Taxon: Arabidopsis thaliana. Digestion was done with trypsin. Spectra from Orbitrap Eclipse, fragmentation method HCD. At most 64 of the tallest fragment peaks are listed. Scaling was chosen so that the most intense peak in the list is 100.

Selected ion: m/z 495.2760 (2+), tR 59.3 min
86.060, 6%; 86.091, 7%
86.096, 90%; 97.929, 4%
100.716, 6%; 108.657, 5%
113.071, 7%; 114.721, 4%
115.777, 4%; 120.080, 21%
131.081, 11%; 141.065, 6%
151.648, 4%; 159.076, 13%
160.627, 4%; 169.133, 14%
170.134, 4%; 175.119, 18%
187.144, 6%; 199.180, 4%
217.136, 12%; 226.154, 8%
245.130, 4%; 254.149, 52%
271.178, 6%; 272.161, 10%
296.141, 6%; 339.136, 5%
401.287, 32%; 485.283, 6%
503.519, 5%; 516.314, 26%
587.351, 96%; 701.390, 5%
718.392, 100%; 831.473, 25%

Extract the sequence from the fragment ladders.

Precursor at m/z 495.2760 and 2+, hence neutral mass 988.537 Da.

y ions, from the C-terminus, starting at water plus a proton (19.018):
y1 175.119: +156.101 = R
y3 401.287: +226.168 = possibly L/I + L/I
y4 516.314: +115.027 = D
y5 587.351: +71.037 = A
y6 718.392: +131.041 = M
y7 831.473: +113.081 = L/I
Last y ion to MH+: 158.07 = a gap that fits A + S, or G + T (order open)

b ladder (N-terminus first), start = proton (1.007):
b2 159.076: +158.069 = a gap that fits A + S, or G + T (order open)
b3 272.161: +113.085 = L/I

Together the steps give [158.069]LMAD[226.168]R, with each open stretch written as its mass. Each L may be isoleucine.

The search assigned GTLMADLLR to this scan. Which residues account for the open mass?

GT accounts for the 158.069 gap (calc. 158.069).
LL accounts for the 226.168 gap (calc. 226.168).
Whole peptide: calculated 988.538 Da, measured 988.537.

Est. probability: 0.99
Fragment assignments:
y1: 175.119
y3: 401.287
y4: 516.314
y5: 587.351
y6: 718.392
y7: 831.473
b2: 159.076
b3: 272.161
y2-17: 271.178
b2-18: 141.065
b3-18: 254.149
a2: 131.081
internal LM-28: 217.136
internal LM: 245.130
Imm-L/I: 86.096